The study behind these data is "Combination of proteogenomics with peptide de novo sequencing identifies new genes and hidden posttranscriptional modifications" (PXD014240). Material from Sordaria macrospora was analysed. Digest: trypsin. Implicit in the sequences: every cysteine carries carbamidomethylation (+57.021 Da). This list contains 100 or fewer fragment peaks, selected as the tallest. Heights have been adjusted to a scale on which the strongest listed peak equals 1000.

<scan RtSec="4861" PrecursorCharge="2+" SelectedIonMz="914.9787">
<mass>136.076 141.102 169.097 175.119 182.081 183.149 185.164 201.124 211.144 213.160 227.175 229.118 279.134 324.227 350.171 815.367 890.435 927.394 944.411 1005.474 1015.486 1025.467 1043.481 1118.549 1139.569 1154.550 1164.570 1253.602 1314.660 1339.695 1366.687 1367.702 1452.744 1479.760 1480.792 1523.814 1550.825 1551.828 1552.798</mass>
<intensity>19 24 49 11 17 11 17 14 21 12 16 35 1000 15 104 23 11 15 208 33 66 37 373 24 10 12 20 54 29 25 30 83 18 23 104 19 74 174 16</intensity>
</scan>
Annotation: 182.081: y1 +Y | 279.134: y2 +P | 350.171: y3 +A | 229.118: b2 +VE | 944.411: b8 | 1043.481: b9 +V | 1253.602: b11 +PL | 1366.687: b12 +L | 1479.760: b13 +L | 1550.825: b14 +A | 927.394: b8-NH3 | 1025.467: b9-H2O | 201.124: a2 | 1015.486: a9 | 141.102: int AP-CO | 169.097: int AP | 183.149: int PL-CO | 211.144: int PL | 227.175: int LL | 324.227: int PLL | 136.076: Y immonium
Candidate sequences:
1. VEEGQTYHVPLLLAPY	firm
Modified residues: none; Error: +1.2 ppm; Bond coverage: 8 of 15; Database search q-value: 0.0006; Protein: 5-hydroxyisourate hydrolase (SMACR_04493, A0A8S9A055); Location: 118-133; Protein's organism: Sordaria macrospora; Order not shown by the fragments: V1-E2, E3-H8, P10-L11